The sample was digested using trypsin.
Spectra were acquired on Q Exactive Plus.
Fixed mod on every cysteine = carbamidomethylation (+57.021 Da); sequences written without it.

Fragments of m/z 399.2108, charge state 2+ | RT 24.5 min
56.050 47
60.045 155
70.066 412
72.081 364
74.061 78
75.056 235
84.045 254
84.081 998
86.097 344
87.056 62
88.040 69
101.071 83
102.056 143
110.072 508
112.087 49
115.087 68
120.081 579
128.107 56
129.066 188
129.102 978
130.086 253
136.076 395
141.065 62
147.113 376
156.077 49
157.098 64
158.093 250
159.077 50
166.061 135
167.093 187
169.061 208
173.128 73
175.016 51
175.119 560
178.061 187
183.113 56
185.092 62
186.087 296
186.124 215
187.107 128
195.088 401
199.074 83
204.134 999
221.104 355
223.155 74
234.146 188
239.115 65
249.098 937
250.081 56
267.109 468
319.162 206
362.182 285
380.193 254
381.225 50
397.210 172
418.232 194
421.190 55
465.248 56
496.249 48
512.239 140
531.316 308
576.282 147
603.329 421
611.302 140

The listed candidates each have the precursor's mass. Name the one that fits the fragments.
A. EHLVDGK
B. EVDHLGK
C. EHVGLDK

Choice A (EHLVDGK). Matching b and y ions: 7 for A, 2 for B and 3 for C.

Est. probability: 0.99
Fragment ions:
72.08 → immonium V
84.05 → immonium E-H2O
84.08 → immonium K-NH3
86.10 → immonium L/I
88.04 → immonium D
102.06 → a_1
110.07 → immonium H
129.10 → y_1-H2O
130.09 → y_1-NH3
147.11 → y_1
186.12 → y_2-H2O
187.11 → y_2-NH3
204.13 → y_2
239.12 → a_2
249.10 → b_2-H2O
267.11 → b_2
319.16 → y_3
362.18 → b_3-H2O
380.19 → b_3
418.23 → y_4
465.25 → int. HLVD
531.32 → y_5
576.28 → b_5-H2O